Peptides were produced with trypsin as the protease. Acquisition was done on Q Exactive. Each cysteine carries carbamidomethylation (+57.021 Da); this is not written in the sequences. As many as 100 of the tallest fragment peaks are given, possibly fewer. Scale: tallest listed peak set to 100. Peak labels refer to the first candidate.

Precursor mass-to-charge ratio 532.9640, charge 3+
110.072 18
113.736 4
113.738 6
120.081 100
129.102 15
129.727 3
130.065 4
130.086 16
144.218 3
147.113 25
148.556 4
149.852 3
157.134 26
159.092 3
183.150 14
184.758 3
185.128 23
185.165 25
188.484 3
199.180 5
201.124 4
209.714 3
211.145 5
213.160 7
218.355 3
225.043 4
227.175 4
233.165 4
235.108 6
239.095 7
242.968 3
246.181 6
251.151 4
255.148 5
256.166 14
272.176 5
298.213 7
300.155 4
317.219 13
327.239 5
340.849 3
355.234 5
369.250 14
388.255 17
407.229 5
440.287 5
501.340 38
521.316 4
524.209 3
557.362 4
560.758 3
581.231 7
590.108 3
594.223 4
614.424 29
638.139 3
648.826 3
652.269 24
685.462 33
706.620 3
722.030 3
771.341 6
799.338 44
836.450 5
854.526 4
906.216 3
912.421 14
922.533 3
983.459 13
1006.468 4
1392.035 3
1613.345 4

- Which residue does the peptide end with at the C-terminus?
  Lysine, K.

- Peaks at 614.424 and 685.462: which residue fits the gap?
  Difference 71.038, in line with alanine (A) (residue mass 71.037).

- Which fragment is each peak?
  147.113	y1
246.181	y2
317.219	y3
388.255	y4
501.340	y5
614.424	y6
685.462	y7
524.209	b5
581.231	b6
652.269	b7
799.338	b8
912.421	b9
983.459	b10
129.102	y1-H2O
130.086	y1-NH3
771.341	a8
157.134	int LA-CO
185.128	int LA
199.180	int IL-CO
227.175	int IL
256.166	int LAA
298.213	int LAI
355.234	int LAAV
369.250	int AILA
110.072	imm(H)
120.081	imm(F)

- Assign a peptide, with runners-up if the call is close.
  #1 AGEHEGAFLAILAAVK | 99%

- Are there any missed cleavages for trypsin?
  No missed sites.

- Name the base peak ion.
  The signal at m/z 120.081 is annotated imm(F): the immonium ion of phenylalanine.

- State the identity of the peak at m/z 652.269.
  m/z 652.269 is b7: the first 7 residues (AGEHEGA), charge 1+.

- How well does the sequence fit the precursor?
  The computed m/z is 532.9630; the error is therefore +1.9 ppm.